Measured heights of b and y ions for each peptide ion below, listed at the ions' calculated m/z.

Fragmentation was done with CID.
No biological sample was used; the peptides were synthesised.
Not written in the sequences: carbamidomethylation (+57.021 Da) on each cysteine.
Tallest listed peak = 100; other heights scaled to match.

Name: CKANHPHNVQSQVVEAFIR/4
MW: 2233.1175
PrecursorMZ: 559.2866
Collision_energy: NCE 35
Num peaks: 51
175.119 4 y1
204.429 1 b5+++
218.139 1 y3++
253.658 1 y4++
288.203 8 y2
289.133 2 b2
306.140 1 b5++
318.179 4 y5++
353.503 1 b9+++
360.170 1 b3
367.713 36 y6++
396.189 6 b10+++
417.248 9 y7++
425.200 8 b11+++
435.271 29 y3
467.886 66 b12+++
474.213 2 b4
480.217 1 b8++
481.277 3 y8++
506.309 39 y4
509.607 1 y13+++
524.793 18 y9++
529.751 4 b9++
541.958 7 y14+++
576.946 65 b15+++
587.645 1 y15+++
593.780 12 b10++
600.625 43 b16+++
611.272 1 b5
625.659 1 y16+++
635.351 79 y5
637.296 11 b11++
638.356 3 y11++
649.648 9 b17+++
687.343 13 b18+++
695.378 1 y12++
701.326 73 b12++
708.325 2 b6
734.420 64 y6
750.860 100 b13++
800.394 20 b14++
812.434 1 y14++
833.488 16 y7
845.384 1 b7
864.915 4 b15++
880.963 1 y15++
959.426 1 b8
961.547 1 y8
973.968 1 b17++
1030.510 1 b18++
1048.579 1 y9

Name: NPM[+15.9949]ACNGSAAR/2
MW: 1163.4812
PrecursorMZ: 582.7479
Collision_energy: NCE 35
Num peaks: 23
175.119 2 y1
212.103 3 b2
231.127 1 y5++
246.156 3 y2
288.148 1 y6++
317.193 5 y3
359.138 5 b3
368.164 1 y7++
404.225 3 y4
430.175 8 b4
461.247 7 y5
477.200 38 y9++
525.726 100 y10++
575.290 28 y6
590.206 1 b5
704.249 4 b6
735.320 25 y7
761.271 1 b7
806.357 23 y8
848.303 2 b8
919.340 1 b9
953.393 5 y9
990.377 3 b10

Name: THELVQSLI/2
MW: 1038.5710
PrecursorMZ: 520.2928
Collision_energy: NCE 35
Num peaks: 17
239.114 1 b2
241.124 1 b4++
245.186 5 y2
332.218 10 y3
354.687 1 b6++
368.156 2 b3
398.203 9 b7++
454.745 100 b8++
460.277 12 y4
481.241 4 b4
559.345 3 y5
580.309 15 b5
672.429 1 y6
708.367 18 b6
795.400 17 b7
801.472 1 y7
908.484 20 b8

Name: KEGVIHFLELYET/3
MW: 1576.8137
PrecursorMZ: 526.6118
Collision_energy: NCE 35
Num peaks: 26
158.087 1 b3++
249.108 3 y2
258.145 1 b2
264.163 1 b5++
315.166 1 b3
332.692 9 b6++
406.227 7 b7++
412.171 3 y3
414.235 8 b4
462.769 5 b8++
527.290 2 b9++
527.319 2 b5
583.832 9 b10++
632.335 2 y10++
654.298 1 y5
664.378 5 b6
665.364 47 b11++
725.367 2 y12++
729.885 100 b12++
767.382 1 y6
811.446 1 b7
914.451 1 y7
924.530 1 b8
1053.573 1 b9
1166.657 1 b10
1329.720 1 b11

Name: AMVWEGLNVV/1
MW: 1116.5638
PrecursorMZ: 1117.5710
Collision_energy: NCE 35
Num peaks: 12
444.282 1 y4
488.233 1 b4
501.303 1 y5
617.275 4 b5
630.346 2 y6
674.297 1 b6
787.381 8 b7
816.425 6 y7
901.424 10 b8
915.493 1 y8
1000.492 100 b9
1046.534 1 y9

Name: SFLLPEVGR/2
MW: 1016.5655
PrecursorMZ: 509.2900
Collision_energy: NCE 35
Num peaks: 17
175.119 1 y1
232.140 1 y2
235.108 13 b2
279.156 2 y5++
331.209 1 y3
335.698 1 y6++
348.192 28 b3
392.240 3 y7++
460.251 1 y4
461.276 62 b4
557.304 100 y5
558.329 21 b5
670.388 20 y6
687.371 1 b6
783.472 26 y7
786.440 2 b7
843.461 1 b8

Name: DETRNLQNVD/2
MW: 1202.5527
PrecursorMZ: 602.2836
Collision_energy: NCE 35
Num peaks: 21
233.113 3 y2
245.077 1 b2
346.124 1 b3
347.156 4 y3
365.180 1 b6++
429.209 1 b7++
475.215 3 y4
480.249 2 y8++
486.231 17 b8++
502.226 2 b4
535.765 100 b9++
544.770 2 y9++
588.299 1 y5
616.269 1 b5
702.342 1 y6
729.353 5 b6
857.411 13 b7
858.443 5 y7
959.490 1 y8
971.454 8 b8
1070.522 1 b9

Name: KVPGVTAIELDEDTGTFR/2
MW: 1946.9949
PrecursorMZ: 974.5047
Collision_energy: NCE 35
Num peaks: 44
322.187 1 y2
325.223 1 b3
382.245 1 b4
423.235 1 y3
448.266 1 b9++
480.257 2 y4
481.313 2 b5
527.246 1 y9++
562.322 1 b11++
581.304 16 y5
582.361 5 b6
591.767 1 y10++
648.309 1 y11++
653.398 3 b7
683.828 1 y12++
684.356 1 b13++
696.331 4 y6
734.352 1 y13++
763.391 1 b15++
766.482 4 b8
812.397 1 y15++
825.374 12 y7
860.923 100 y16++
887.449 1 b17++
895.525 2 b9
910.457 16 y17++
940.401 10 y8
1008.609 2 b10
1053.485 10 y9
1123.636 5 b11
1182.527 18 y10
1252.678 1 b12
1295.611 11 y11
1366.649 6 y12
1367.705 10 b13
1467.696 9 y13
1468.753 7 b14
1525.774 1 b15
1566.765 1 y14
1623.786 1 y15
1626.822 1 b16
1720.839 6 y16
1773.891 1 b17
1819.907 1 y17

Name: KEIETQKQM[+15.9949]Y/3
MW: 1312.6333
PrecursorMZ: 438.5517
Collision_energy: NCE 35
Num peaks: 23
182.081 16 y1
186.118 1 b3++
250.639 1 b4++
258.145 8 b2
293.139 1 y4++
301.163 4 b5++
329.117 2 y2
357.168 4 y5++
365.193 4 b6++
371.229 4 b3
407.692 10 y6++
429.240 24 b7++
457.175 4 y3
472.213 1 y7++
493.269 7 b8++
500.271 10 b4
528.755 4 y8++
566.787 100 b9++
585.270 6 y4
601.319 9 b5
713.329 2 y5
729.378 1 b6
857.473 1 b7